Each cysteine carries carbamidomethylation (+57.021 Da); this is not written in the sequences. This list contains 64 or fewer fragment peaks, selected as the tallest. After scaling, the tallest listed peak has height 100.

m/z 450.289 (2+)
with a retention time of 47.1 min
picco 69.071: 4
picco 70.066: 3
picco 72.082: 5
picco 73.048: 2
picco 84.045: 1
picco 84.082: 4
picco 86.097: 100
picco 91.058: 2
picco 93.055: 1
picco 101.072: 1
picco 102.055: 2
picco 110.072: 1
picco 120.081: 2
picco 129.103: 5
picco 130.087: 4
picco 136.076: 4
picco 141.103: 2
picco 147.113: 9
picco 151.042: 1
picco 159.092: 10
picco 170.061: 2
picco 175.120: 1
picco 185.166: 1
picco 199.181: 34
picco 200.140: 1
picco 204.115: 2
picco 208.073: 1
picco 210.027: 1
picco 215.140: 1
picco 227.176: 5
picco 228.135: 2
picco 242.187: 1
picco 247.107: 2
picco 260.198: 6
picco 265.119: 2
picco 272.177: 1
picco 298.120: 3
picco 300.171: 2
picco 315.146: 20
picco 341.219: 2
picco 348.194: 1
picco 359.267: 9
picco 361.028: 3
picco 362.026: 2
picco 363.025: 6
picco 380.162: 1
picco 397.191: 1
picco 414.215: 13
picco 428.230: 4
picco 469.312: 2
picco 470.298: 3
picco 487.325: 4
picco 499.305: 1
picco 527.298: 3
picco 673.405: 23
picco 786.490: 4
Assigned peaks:
72.082 → Imm-V
84.045 → Imm-Q-NH3
84.082 → Imm-K-NH3
86.097 → Imm-L/I
101.072 → Imm-Q
129.103 → y1-H2O
130.087 → y1-NH3
147.113 → y1
159.092 → Imm-W
199.181 → a2
200.140 → int QV-CO
227.176 → b2
228.135 → int QV
242.187 → y2-H2O
260.198 → y2
272.177 → int IW-CO
300.171 → int IW
315.146 → int WQ
341.219 → int QVI
359.267 → y3
414.215 → int WQV
428.230 → int IWQ
469.312 → y4-H2O
470.298 → y4-NH3
487.325 → y4
527.298 → int IWQV
673.405 → y5
786.490 → y6
Suggested sequence: IIWQVIK (prob. 99%)
PTMs: none | Theoretical neutral mass: 898.5640 Da | Intensity explained: 83% | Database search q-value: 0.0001 | Source protein: Isocitrate dehydrogenase [NADP] (FUG_LOCUS34940, A0A4U9EII2) | Protein's organism: Gibberella zeae | Precursor neutral mass: 898.563 Da | Order taken from the database: none

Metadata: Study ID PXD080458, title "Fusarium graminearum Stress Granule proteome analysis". Species of origin: Fusarium graminearum. Recorded for this sample: extract: stress granule-enriched fraction. The digestion used trypsin. The spectra were recorded on Q Exactive.